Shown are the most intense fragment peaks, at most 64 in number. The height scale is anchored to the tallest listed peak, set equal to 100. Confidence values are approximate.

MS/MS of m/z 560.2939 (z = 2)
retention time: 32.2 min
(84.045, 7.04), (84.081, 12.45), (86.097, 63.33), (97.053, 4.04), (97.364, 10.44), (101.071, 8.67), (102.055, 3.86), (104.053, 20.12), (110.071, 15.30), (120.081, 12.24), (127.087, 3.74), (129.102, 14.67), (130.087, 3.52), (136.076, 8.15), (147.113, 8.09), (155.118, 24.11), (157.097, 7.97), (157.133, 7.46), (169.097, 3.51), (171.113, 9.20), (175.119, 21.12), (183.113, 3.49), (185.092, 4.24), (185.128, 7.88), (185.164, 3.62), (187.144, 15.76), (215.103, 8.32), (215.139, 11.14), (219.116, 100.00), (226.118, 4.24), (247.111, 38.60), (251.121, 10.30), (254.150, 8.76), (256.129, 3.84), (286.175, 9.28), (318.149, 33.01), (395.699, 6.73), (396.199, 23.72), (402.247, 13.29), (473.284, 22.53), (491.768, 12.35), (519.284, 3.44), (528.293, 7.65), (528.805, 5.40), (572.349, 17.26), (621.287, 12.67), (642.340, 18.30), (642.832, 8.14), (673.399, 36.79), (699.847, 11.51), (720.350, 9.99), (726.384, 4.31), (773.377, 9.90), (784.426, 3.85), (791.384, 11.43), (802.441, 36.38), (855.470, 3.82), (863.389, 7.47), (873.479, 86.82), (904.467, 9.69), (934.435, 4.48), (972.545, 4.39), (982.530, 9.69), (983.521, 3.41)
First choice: M[Oxidation]VAETVAGLGR (prob. 0.99)
Mods: oxidation on M1 | Molecular formula: C46H82N14O16S | Error: -1.9 ppm | Bonds covered: 8 of 10 | Source protein: Short-chain dehydrogenase/reductase SDR (Pden_4822, A1BBI9) | Protein positions: 64-74 | Observed mass: 1118.573 Da | Stretches of unproven order: G8-G10
Annotation:
ion	m/z
imm. E-H2O	84.045
imm. L/I	86.097
imm. E	102.055
imm. M	104.053
VA internal	171.113
y_1	175.119
b_2-CH4SO	183.113
a_2	219.116
b_2	247.111
b_3-CH4SO	254.150
b_3	318.149
y_4	402.247
y_5	473.284
precursor-CH4SO++	528.293
y_6	572.349
y_7	673.399
y_8-H2O	784.426
y_8	802.441
y_9-H2O	855.470
y_9	873.479
y_10	972.545

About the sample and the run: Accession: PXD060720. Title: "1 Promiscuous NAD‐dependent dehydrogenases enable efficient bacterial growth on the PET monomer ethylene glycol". organism=Paracoccus denitrificans SD1. Recorded for this sample: material: cells. Proteolysis: trypsin. Fragmentation was carried out by HCD, with Orbitrap Exploris 480 as the instrument.